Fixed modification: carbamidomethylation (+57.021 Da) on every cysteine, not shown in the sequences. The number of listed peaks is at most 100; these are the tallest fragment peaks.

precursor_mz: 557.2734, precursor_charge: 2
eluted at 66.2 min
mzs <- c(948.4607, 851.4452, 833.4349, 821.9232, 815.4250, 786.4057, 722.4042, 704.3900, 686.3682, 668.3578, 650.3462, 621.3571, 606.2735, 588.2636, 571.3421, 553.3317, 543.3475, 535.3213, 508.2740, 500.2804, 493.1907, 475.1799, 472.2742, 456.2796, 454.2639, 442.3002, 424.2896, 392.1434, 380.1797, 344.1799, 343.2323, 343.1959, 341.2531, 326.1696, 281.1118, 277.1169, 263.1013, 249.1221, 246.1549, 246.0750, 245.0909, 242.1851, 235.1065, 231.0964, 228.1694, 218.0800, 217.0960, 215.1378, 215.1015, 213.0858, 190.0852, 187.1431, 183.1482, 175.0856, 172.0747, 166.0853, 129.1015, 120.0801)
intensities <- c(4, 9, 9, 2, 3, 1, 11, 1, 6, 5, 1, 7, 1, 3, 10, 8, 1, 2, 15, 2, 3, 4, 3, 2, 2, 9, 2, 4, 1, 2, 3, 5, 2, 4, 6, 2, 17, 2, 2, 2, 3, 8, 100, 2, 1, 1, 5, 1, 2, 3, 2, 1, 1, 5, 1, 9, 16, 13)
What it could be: {"DFETLKVDF": "99%"}
Explained intensity: 79%
Bond coverage: 7 of 8
Precursor neutral mass: 1112.532 Da
Peaks accounted for: 120.0801 = Imm-F, 166.0853 = y1, 187.1431 = int TL-CO, 213.0858 = int ET-H2O, 215.1015 = int VD, 215.1378 = int TL, 228.1694 = int KV, 231.0964 = int ET, 235.1065 = a2, 242.1851 = int LK, 245.0909 = b2-H2O, 249.1221 = int FE-CO, 263.1013 = b2, 277.1169 = int FE, 281.1118 = y2, 326.1696 = int ETL-H2O, 341.2531 = int LKV, 343.1959 = int KVD, 343.2323 = int TLK, 344.1799 = int ETL, 380.1797 = y3, 392.1434 = b3, 442.3002 = int TLKV, 456.2796 = int LKVD, 472.2742 = int ETLK, 475.1799 = b4-H2O, 493.1907 = b4, 508.2740 = y4, 588.2636 = b5-H2O, 606.2735 = b5, 621.3571 = y5, 704.3900 = y6-H2O, 722.4042 = y6, 815.4250 = b7-H2O, 833.4349 = b7, 851.4452 = y7, 948.4607 = b8

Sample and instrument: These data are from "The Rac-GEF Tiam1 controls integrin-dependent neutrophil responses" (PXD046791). Sampled organism(s): Mus musculus. The sample: material: neutrophils; treatment: fMLP; bait GST-Rac1-G15A; extract: GST-Rac1-G15A pull-down, high-pH reversed-phase fractions. Proteolysis: trypsin. The fragmentation method was HCD, and the measurements were made on Orbitrap Fusion Lumos.